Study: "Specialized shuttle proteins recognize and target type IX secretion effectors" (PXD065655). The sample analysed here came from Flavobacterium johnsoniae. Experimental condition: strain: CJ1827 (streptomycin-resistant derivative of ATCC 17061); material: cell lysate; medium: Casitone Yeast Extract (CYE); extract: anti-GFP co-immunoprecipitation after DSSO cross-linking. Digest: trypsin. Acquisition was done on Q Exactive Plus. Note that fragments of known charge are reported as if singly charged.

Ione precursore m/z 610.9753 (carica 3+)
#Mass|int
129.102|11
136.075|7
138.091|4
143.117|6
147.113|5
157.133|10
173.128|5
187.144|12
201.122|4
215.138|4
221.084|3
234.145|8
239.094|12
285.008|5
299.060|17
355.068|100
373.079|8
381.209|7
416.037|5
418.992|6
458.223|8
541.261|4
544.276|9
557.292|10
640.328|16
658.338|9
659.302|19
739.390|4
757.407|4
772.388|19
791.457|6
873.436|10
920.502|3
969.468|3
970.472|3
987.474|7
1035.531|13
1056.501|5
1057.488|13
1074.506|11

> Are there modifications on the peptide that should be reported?
Nope.

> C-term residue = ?
The residue is lysine (K).

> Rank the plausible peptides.
DKDVVTVSNTLDYFSK
Probability: 99%

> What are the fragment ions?
659.30 (y5), 772.39 (y6), 640.33 (b6-H2O), 1057.49 (y9-NH3), 187.14 (internal TL-CO), 1074.51 (y9), 129.10 (y1-H2O), 557.29 (b5), 873.44 (y7), 544.28 (y4), 658.34 (b6), 234.15 (y2), 458.22 (b4), 987.47 (y8), 136.08 (immonium Y), 381.21 (y3), 1056.50 (y9-H2O), 173.13 (internal VT-CO), 147.11 (y1), 215.14 (internal TL), 757.41 (b7), 201.12 (internal VT), 739.39 (b7-H2O), 970.47 (y8-H2O M+1), 969.47 (y8-H2O)

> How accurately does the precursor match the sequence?
Theory gives m/z 610.9755; the error is then -0.3 ppm.

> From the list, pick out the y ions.
y1, y2, y3, y4, y5, y6, y7, y8 and y9.